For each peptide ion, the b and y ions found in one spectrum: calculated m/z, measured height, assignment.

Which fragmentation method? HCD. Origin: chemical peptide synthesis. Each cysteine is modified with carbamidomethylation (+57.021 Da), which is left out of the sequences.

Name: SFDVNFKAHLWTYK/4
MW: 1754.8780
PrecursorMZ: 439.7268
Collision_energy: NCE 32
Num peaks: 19
147.113 49 y1
235.108 52 b2
310.176 56 y2
350.135 14 b3
411.224 51 y3
424.227 10 y6++
459.745 10 y7++
469.591 6 y11+++
507.933 17 y12+++
523.793 35 y8++
556.956 4 y13+++
597.303 100 y4
654.348 83 y10++
703.883 14 y11++
710.387 36 y5
761.396 28 y12++
847.446 41 y6
918.483 65 y7
1046.578 31 y8

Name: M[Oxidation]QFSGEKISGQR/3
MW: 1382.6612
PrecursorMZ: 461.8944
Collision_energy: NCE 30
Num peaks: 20
175.119 13 y1
224.119 1 y4++
276.101 14 b2
280.661 3 y5++
303.178 3 y2
344.709 10 y6++
360.199 18 y3
409.230 2 y7++
423.170 5 b3
437.741 18 y8++
447.231 100 y4
481.257 66 y9++
554.791 62 y10++
560.315 49 y5
618.820 7 y11++
688.410 10 y6
696.266 4 b6
817.453 2 y7
874.474 4 y8
961.506 5 y9

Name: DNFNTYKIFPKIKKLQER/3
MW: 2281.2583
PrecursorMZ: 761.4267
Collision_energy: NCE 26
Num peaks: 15
230.077 100 b2
457.793 33 y7++
545.304 67 y4
570.367 67 y9++
643.901 67 y10++
673.399 100 y5
700.443 33 y11++
741.393 33 b12++
764.490 67 y12++
801.494 67 y6
805.440 33 b13++
846.022 67 y13++
896.546 67 y14++
953.567 67 y15++
1027.101 33 y16++

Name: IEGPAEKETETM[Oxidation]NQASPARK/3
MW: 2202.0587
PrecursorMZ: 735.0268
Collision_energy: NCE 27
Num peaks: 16
243.134 38 b2
300.155 8 b3
436.241 8 y8++
471.304 23 y4
558.336 31 y5
560.282 15 y10++
597.288 8 b6
629.373 38 y6
666.803 8 b12++
757.432 8 y7
787.854 8 b14++
871.474 15 y8
952.463 15 y17++
980.973 100 y18++
1045.495 23 y19++
1084.516 15 b10

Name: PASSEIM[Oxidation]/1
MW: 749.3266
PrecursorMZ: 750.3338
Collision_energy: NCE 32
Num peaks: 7
166.053 100 y1
169.097 26 b2
256.129 33 b3
279.137 22 y2
343.161 23 b4
472.204 48 b5
585.288 27 b6